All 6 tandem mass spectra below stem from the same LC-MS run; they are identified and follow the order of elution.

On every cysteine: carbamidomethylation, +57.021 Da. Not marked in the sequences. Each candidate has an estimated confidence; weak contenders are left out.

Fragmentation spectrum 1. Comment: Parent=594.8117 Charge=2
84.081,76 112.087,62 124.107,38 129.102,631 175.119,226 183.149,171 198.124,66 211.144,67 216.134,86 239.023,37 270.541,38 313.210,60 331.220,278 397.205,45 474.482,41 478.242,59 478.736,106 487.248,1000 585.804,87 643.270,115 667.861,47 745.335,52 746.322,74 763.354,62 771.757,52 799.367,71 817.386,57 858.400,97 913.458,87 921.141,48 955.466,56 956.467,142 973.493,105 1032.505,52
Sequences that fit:
  SKPIGEMDRR, probability 0.90
Explained peaks:
* 487.248 = y8(2+)
* 331.220 = y2
* 175.119 = y1
* 183.149 = PI-CO internal
* 956.467 = y8-NH3
* 478.736 = y8-NH3(2+)
* 973.493 = y8
* 858.400 = b8
* 585.804 = precursor-H2O(2+)
* 216.134 = b2
* 84.081 = imm K-NH3
* 746.322 = y6-NH3
* 211.144 = PI internal
* 198.124 = b2-H2O
* 112.087 = imm R-NH3
* 763.354 = y6
* 313.210 = y2-H2O
* 478.242 = y8-H2O(2+)
* 745.335 = y6-H2O
* 397.205 = PIGE internal

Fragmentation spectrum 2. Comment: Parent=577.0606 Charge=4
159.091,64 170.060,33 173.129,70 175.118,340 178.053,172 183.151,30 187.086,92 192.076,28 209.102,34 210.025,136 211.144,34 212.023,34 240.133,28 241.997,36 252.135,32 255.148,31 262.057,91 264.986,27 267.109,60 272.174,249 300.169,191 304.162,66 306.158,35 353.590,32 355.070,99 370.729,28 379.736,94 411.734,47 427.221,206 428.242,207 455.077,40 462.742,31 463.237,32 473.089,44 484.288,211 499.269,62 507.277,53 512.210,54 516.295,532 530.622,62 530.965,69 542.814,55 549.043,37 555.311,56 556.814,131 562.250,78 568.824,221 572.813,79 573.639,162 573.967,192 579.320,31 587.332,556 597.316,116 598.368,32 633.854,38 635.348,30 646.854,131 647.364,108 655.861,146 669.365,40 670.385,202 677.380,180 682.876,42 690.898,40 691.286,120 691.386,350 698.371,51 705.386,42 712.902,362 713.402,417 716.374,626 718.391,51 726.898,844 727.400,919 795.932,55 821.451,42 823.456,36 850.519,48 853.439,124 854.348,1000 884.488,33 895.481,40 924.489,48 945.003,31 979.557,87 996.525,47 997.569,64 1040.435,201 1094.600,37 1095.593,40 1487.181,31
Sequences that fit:
  SLRLNRDGTVPTAAHEAPLMR, probability 0.99
Explained peaks:
* 727.400 = b14(2+) M+1
* 726.898 = b14(2+)
* 716.374 = y6
* 587.332 = y5
* 516.295 = y4
* 691.386 = b13(2+)
* 175.118 = y1
* 428.242 = b7(2+)
* 427.221 = y7(2+)
* 573.639 = b16(3+)
* 655.861 = b12(2+)
* 556.814 = b10(2+)
* 853.439 = y7
* 597.316 = y11(2+)
* 572.813 = precursor-NH3(4+)
* 173.129 = a2
* 530.622 = b15(3+)
* 499.269 = y4-NH3
* 267.109 = HE internal
* 507.277 = b9(2+)
* 698.371 = y6-H2O
* 718.391 = b14-NH3(2+)
* 996.525 = b9-NH3
* 682.876 = b13-NH3(2+)
* 895.481 = b17(2+)
* 1095.593 = b10-NH3
* 1094.600 = b10-H2O
* 306.158 = y2
* 211.144 = PL internal
* 209.102 = AH internal
* 462.742 = y8(2+)
* 183.151 = PL-CO internal
* 370.729 = b6(2+)
Probably co-isolated: RLVDLPGVER, charge 2, m/z 577.34; its peaks: y2 304.162, b4 484.288, y6 670.385, b8 850.519, y8 884.488, b9 979.557, y9 997.569

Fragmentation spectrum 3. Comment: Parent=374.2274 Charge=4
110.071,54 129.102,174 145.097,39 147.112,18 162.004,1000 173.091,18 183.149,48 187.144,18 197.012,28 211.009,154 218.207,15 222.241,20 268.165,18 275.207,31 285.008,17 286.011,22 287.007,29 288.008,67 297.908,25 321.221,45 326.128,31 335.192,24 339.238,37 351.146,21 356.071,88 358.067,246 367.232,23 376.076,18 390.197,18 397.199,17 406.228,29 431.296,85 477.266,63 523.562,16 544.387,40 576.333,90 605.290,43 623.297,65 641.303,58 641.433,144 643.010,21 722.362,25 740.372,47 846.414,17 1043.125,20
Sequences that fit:
  VGMHITTIPIGVKK, probability 0.90
Explained peaks:
* 129.102 = a2
* 641.433 = y6
* 431.296 = y4
* 110.071 = imm H
* 740.372 = b7
* 321.221 = y6(2+)
* 326.128 = GMH internal
* 275.207 = y2
* 722.362 = b7-H2O
* 367.232 = PIGV internal
* 147.112 = y1
* 268.165 = PIG internal

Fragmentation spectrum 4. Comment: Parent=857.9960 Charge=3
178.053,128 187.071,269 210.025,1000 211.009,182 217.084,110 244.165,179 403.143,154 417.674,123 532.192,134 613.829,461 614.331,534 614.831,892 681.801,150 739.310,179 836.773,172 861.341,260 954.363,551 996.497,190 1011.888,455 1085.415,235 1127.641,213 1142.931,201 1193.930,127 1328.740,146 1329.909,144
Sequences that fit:
  DATDFDGEEDDDDDEDIDDVRR, probability 0.90
Explained peaks:
* 954.363 = y16(2+)
* 1011.888 = y17(2+)
* 187.071 = b2
* 861.341 = y14(2+)
* 1085.415 = y18(2+)
* 1142.931 = y19(2+)
* 739.310 = y12(2+)
* 403.143 = b4
* 681.801 = y11(2+)

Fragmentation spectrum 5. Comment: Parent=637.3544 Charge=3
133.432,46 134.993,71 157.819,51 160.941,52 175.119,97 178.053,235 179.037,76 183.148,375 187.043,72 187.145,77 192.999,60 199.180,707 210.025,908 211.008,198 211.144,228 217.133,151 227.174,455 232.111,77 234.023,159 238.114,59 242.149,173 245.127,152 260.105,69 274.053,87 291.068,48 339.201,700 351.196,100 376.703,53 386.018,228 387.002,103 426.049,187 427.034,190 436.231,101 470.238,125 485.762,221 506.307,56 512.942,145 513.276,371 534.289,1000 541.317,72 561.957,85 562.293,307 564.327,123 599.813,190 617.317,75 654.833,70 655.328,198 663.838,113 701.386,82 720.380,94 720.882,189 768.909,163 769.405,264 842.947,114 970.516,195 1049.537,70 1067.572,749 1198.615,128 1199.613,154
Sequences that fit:
  LIFPLQMPPATHKFNR, probability 0.99
Explained peaks:
* 534.289 = y9(2+)
* 1067.572 = y9
* 199.180 = a2
* 339.201 = PLQ internal
* 227.174 = b2
* 183.148 = PL-CO internal
* 769.405 = y13(2+) M+1
* 211.144 = PL internal
* 485.762 = y8(2+)
* 655.328 = y11-NH3(2+)
* 970.516 = y8
* 599.813 = y10(2+)
* 242.149 = LQ internal
* 768.909 = y13(2+)
* 1199.613 = y10 M+1
* 245.127 = FP internal
* 217.133 = FP-CO internal
* 512.942 = y13(3+)
* 1198.615 = y10
* 564.327 = y4
* 663.838 = y11(2+)
* 436.231 = y3
* 351.196 = y5(2+)
* 175.119 = y1
* 720.380 = y12(2+)
* 701.386 = y5
* 232.111 = QM-CO internal
* 654.833 = y11-H2O(2+)
* 260.105 = QM internal

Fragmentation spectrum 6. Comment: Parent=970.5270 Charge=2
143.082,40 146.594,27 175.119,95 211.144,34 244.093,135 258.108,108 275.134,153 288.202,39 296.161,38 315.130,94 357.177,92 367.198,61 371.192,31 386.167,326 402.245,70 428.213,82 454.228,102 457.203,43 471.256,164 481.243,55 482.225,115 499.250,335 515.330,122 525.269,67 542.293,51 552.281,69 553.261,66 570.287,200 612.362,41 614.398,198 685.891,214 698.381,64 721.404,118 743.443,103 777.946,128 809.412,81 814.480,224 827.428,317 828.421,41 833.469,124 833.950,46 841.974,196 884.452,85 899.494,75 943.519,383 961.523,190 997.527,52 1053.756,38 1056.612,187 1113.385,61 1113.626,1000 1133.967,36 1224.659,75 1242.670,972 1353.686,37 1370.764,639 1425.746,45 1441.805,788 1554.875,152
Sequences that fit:
  AADQLAKEGIEAEVINLR, probability 0.99
Explained peaks:
* 1113.626 = y10
* 1242.670 = y11
* 1441.805 = y13
* 1370.764 = y12
* 943.519 = y8
* 499.250 = b5
* 386.167 = b4
* 827.428 = b8
* 814.480 = y7
* 685.891 = y12(2+)
* 570.287 = b6
* 614.398 = y5
* 841.974 = y15(2+)
* 961.523 = precursor-H2O(2+)
* 1056.612 = y9
* 471.256 = a5
* 1554.875 = y14
* 244.093 = DQ internal
* 777.946 = y14(2+)
* 833.469 = y15-NH3(2+)
* 515.330 = y4
* 721.404 = y13(2+)
* 482.225 = b5-NH3
* 258.108 = b3
* 743.443 = y6
* 175.119 = y1
* 315.130 = ADQ internal
* 357.177 = DQL internal
* 884.452 = b9
* 428.213 = ADQL internal
* 809.412 = b8-H2O
* 899.494 = y16(2+)
* 1224.659 = y11-H2O
* 402.245 = y3
* 552.281 = b6-H2O
* 553.261 = b6-NH3
* 698.381 = b7
* 481.243 = b5-H2O
* 997.527 = b10
* 542.293 = a6
* 143.082 = b2
* 288.202 = y2
* 371.192 = GIEA internal

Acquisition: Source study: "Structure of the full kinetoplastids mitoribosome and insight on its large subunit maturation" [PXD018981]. Organisms in this study: Leishmania tarentolae and Trypanosoma cruzi cruzi. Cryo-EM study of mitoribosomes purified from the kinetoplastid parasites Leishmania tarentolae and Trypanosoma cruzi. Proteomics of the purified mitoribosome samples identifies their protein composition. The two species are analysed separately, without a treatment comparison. Proteins were digested with trypsin. For these measurements the instrument was Q Exactive.